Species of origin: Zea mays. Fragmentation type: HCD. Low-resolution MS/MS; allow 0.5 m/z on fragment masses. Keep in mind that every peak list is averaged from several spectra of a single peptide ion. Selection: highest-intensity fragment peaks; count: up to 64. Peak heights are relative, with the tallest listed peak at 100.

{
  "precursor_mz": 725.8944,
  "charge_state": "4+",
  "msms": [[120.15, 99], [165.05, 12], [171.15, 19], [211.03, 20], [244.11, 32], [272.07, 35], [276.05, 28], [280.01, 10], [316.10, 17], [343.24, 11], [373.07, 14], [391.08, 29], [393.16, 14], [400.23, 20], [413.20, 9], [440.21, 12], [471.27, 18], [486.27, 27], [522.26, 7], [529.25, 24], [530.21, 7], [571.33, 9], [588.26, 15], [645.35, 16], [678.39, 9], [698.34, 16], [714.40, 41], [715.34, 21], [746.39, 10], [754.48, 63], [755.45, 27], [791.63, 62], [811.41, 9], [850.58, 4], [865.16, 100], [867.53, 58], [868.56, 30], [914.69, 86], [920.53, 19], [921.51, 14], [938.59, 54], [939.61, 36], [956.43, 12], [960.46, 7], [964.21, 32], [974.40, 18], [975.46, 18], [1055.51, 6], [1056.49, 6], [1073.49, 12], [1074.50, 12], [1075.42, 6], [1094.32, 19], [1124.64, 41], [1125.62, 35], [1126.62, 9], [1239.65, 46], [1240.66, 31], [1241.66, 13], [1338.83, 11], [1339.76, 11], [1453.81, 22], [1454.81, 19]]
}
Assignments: 120.15 -> immonium F | 211.03 -> b2-H2O | 272.07 -> y2 | 316.10 -> b3 | 400.23 -> y3 | 471.27 -> y4 | 486.27 -> b5 | 714.40 -> b7 | 715.34 -> b7 iso1 | 754.48 -> y7 | 755.45 -> y7 iso1 | 791.63 -> y14 2+ | 811.41 -> b8 | 850.58 -> y8-NH3 | 865.16 -> y15 2+ | 867.53 -> y8 | 868.56 -> y8 iso1 | 914.69 -> y16 2+ | 920.53 -> y9-H2O | 921.51 -> y9-H2O iso1 | 938.59 -> y9 | 939.61 -> y9 iso1 | 956.43 -> b9-H2O | 964.21 -> y17 2+ | 974.40 -> b9 | 1055.51 -> b10-H2O | 1056.49 -> b10-NH3 | 1073.49 -> b10 | 1074.50 -> b19 2+ | 1094.32 -> y19 2+ | 1124.64 -> y10 | 1125.62 -> y10 iso1 | 1239.65 -> y11 | 1240.66 -> y11 iso1 | 1338.83 -> y12 | 1339.76 -> y12 iso1 | 1453.81 -> y13 | 1454.81 -> y13 iso1
Top candidate: EVSIGIDPYVVFQDVDWALLIGAKPR (99%)
Protein match: Malate dehydrogenase [NADP], chloroplastic (P15719)
Order not fixed by the main ion series: E1-S3, I4-G5, I6-D7, L20-G22, P25-R26